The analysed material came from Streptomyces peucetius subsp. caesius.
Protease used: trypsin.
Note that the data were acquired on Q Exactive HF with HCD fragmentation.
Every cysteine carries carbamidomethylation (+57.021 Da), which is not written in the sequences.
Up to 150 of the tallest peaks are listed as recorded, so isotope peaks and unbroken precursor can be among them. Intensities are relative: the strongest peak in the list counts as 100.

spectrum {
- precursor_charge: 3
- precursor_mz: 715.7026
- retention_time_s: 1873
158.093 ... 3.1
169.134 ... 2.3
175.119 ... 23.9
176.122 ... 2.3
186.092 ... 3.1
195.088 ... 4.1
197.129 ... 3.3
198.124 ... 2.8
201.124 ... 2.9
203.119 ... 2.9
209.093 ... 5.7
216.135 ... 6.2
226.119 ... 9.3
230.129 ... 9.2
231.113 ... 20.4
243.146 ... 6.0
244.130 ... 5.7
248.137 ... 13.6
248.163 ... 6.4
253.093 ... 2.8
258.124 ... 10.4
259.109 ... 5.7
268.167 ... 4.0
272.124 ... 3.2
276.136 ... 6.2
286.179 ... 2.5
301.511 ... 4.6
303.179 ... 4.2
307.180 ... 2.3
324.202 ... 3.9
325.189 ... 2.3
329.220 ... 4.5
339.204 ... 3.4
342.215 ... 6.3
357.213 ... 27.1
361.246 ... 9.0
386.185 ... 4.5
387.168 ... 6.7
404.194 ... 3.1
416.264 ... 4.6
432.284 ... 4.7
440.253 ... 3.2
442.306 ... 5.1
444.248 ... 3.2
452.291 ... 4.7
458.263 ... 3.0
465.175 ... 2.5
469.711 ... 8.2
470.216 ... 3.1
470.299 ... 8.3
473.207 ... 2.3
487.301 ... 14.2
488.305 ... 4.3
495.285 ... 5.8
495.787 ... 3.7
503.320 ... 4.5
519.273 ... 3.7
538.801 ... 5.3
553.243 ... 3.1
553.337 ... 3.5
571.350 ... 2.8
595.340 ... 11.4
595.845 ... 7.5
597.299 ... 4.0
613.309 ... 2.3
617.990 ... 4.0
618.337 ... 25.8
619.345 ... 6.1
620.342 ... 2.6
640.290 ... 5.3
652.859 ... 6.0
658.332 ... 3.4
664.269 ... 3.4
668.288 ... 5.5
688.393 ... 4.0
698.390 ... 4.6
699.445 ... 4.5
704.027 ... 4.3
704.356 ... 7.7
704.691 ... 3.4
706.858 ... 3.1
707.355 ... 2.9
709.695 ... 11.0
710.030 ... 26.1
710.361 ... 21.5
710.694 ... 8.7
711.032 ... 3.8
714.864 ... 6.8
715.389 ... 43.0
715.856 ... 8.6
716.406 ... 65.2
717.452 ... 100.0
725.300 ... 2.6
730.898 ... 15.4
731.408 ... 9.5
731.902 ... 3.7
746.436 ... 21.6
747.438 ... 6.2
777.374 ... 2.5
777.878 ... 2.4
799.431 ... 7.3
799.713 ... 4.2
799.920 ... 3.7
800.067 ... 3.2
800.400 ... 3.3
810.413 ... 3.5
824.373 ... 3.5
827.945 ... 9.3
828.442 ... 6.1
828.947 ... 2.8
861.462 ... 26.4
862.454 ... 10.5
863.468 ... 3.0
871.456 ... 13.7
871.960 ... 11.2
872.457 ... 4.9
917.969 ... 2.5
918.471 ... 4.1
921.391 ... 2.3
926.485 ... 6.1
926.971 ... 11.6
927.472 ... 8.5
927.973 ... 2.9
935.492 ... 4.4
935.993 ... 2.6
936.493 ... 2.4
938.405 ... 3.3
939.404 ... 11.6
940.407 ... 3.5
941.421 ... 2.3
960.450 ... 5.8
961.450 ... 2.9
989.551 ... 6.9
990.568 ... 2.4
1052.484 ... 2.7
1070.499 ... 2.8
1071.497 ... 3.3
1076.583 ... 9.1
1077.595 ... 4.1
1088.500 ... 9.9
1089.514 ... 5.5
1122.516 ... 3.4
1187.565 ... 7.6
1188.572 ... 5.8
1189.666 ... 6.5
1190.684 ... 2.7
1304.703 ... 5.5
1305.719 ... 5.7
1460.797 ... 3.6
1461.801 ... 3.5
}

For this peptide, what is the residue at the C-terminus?
R, that is, arginine.

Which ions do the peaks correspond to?
y1	175.119
y2	303.179
y3	416.264
y4	487.301
y5	618.337
y6	746.436
y7	861.462
y8	989.551
y8++	495.285
y9	1076.583
y9++	538.801
y10	1189.666
y10++	595.340
y11	1304.703
y11++	652.859
y13	1460.797
y13++	730.898
y14++	799.431
y15++	827.945
y16++	871.456
y17++	935.492
b2	276.136
b3	404.194
y1-NH3	158.093
y16-H2O++	862.454
y17-H2O++	926.485
y17-NH3++	926.971
b2-H2O	258.124
b2-NH3	259.109
b3-H2O	386.185
b3-NH3	387.168
b4-H2O	473.207
b6-NH3	668.288
b7-NH3	725.300
b8-NH3	824.373
b9-H2O	938.405
b9-NH3	939.404
b9-H2O++	469.711
b10-NH3	1052.484
a2	248.137
precursor-H2O+++	709.695
precursor-NH3+++	710.030
GH internal	195.088
SK-H2O internal	198.124
LS internal	201.124
SK internal	216.135
KD internal	244.130
GVD internal	272.124
LSK internal	329.220
DLSK internal	444.248
y1 isotope	176.122
b9-H2O++ isotope	470.216
y4 isotope	488.305
y8++ isotope	495.787
y10++ isotope	595.845
y5 isotope	619.345
precursor-NH3+++ isotope	710.361
precursor-NH3+++ 2nd isotope	710.694
precursor-NH3+++ 3rd isotope	711.032
y6 isotope	747.438
y15++ isotope	828.442
y15++ 2nd isotope	828.947
y16++ isotope	871.960
y16++ 2nd isotope	872.457
y17-NH3++ isotope	927.472
y17-NH3++ 2nd isotope	927.973
y17++ isotope	935.993
y17++ 2nd isotope	936.493
b9-NH3 isotope	940.407
y9 isotope	1077.595
y13 isotope	1461.801

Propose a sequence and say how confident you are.
QFQSGHGVDLSKDKMALQR
Est. probability: 0.99

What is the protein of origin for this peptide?
Chaperone protein DnaK (dnaK, A0ABY6IB50), residues 213 to 231.

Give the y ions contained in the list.
y1, y2, y3, y4, y5, y6, y7, y8, y9, y10, y11, y13, y14, y15, y16 and y17.